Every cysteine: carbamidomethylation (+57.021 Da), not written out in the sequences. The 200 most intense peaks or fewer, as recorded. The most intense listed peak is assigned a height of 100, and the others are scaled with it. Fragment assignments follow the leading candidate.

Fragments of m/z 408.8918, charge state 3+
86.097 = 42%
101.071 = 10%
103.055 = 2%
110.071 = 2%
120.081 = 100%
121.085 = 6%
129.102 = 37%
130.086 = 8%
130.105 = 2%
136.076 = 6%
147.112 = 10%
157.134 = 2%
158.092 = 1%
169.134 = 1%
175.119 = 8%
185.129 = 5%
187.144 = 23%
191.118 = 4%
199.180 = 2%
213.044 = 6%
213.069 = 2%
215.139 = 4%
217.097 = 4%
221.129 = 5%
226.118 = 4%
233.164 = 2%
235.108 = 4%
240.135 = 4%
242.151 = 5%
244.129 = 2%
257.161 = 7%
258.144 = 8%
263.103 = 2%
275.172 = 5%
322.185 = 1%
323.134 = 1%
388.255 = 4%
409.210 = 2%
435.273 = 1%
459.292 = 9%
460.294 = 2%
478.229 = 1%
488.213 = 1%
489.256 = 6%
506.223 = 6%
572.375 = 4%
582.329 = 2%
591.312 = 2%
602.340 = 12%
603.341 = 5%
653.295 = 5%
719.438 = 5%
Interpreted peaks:
mz,ion
86.097,imm. L/I
101.071,imm. Q
120.081,imm. F
121.085,imm. F iso1
129.102,y1-H2O
130.086,y1-NH3
130.105,y1-H2O iso1
147.112,y1
157.134,int. IA-CO
185.129,int. IA
235.108,a2
242.151,int. LQ
244.129,int. DK
257.161,y2-H2O
258.144,y2-NH3
263.103,b2
275.172,y2
388.255,y3
459.292,y4
460.294,int. KFIA
478.229,a4
488.213,b4-H2O
506.223,b4
572.375,y5
653.295,b5
719.438,y6
Candidates, best first:
1. FDDKFIALQK [99%]
Modified residues: none
Chemical formula: C58H89N13O16
Theoretical neutral mass: 1223.6550 Da
Mass error: -1.2 ppm
Share of listed intensity explained: 72%
Bond coverage: 7 of 9
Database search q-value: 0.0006
Neutral mass: 1223.654 Da

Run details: Sample source (organism): Dreissena polymorpha. Protein cleavage by trypsin. Measurements were performed with Q Exactive HF as the instrument.